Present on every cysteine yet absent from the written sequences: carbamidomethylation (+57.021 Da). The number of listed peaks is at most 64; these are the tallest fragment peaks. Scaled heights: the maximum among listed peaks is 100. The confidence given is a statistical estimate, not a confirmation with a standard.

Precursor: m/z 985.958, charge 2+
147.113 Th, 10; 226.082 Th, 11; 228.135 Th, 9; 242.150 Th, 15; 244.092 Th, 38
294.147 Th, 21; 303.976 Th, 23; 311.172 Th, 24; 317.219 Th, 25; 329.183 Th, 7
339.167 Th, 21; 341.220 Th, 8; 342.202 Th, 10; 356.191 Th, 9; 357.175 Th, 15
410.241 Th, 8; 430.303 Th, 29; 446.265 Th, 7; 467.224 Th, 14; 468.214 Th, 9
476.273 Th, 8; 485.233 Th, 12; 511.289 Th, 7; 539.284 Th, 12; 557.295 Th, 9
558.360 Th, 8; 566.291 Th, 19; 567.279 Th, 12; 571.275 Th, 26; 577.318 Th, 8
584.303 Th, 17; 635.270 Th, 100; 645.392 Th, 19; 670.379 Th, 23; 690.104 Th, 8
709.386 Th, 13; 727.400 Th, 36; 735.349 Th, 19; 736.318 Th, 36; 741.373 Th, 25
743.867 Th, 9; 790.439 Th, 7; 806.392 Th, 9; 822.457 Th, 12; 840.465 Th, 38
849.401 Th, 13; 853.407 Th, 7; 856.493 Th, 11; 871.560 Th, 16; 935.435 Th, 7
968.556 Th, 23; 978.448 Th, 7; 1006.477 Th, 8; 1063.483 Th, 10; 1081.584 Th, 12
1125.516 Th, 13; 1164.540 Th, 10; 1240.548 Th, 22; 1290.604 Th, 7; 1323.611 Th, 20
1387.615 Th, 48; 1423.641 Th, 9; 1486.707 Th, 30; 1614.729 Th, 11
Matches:
1) ENIQVFDFELTPEDM[Oxidation]K (99%)
Formula: C87H131N19O31S
Bonds covered: 12 of 15
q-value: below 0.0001
Residues the ladder does not order: E1-N2, P12-D14
Fragment annotation: 147.113: y1+ | 226.082: b2-H2O+ | 228.135: int NI | 242.150: int IQ | 244.092: b2+ | 294.147: y2+ | 329.183: a3+ | 339.167: b3-H2O+ | 341.220: int IQV | 356.191: int NIQ | 357.175: b3+ | 467.224: b4-H2O+ | 468.214: b4-NH3+ | 485.233: b4+ | 566.291: b5-H2O+ | 567.279: b5-NH3+ | 571.275: y5-CH4SO+ | 584.303: b5+ | 635.270: y5+ | 736.318: y6+ | 849.401: y7+ | 978.448: y8+ | 1125.516: y9+ | 1240.548: y10+ | 1323.611: y11-CH4SO+ | 1387.615: y11+ | 1614.729: y13+

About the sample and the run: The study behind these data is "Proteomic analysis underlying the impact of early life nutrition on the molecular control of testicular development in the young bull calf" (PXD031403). Source species: Bos taurus. The sample: material: testes parenchyma. Enzyme used for proteolysis: trypsin. Run on Q Exactive, fragmented with HCD.